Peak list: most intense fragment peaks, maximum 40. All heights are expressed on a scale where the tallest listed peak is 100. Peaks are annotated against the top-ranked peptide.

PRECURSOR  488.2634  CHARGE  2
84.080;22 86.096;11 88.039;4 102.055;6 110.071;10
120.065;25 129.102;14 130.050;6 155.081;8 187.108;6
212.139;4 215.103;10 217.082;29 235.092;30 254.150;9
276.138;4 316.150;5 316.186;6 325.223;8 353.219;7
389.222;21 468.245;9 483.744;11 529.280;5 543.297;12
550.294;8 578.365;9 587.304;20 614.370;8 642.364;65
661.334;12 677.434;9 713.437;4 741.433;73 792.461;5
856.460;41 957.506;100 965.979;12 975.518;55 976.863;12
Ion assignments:
mz,ion
120.065,y1
235.092,y2
587.304,y6
276.138,b2
389.222,b3
543.297,b5
642.364,b6
741.433,b7
856.460,b8
102.055,y1-18
217.082,y2-18
316.150,y3-18
212.139,b2-64
325.223,b3-64
578.365,b6-64
677.434,b7-64
792.461,b8-64
614.370,a6
713.437,a7
975.518,parent
155.081,internal PG
187.108,internal VD-28
215.103,internal VD
254.150,internal PGV
353.219,internal PGVV
468.245,internal PGVVD
84.080,imm. K-17
86.096,imm. L/I
88.039,imm. D
Top candidate: KM[Oxidation]IPGVVDT
Certainty: almost certain
Modified residues: oxidation on M2 | Calculated monoisotopic mass: 974.5107 Da | Error: +1.6 ppm | Cleavages seen: 6 of 8 | Taxon: Homo sapiens

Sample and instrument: The origin of the sample is Homo sapiens. The sample: run type: fraction series; strain: SK-N-MC expressing HLA-A*02:01; material: cells; health: Ewing sarcoma; treatment: untreated; extract: HLA class I peptides (bb7.2 immunoprecipitation); fraction: 6. Protease treatment was omitted before the peptides were measured. Instrument | Orbitrap Fusion.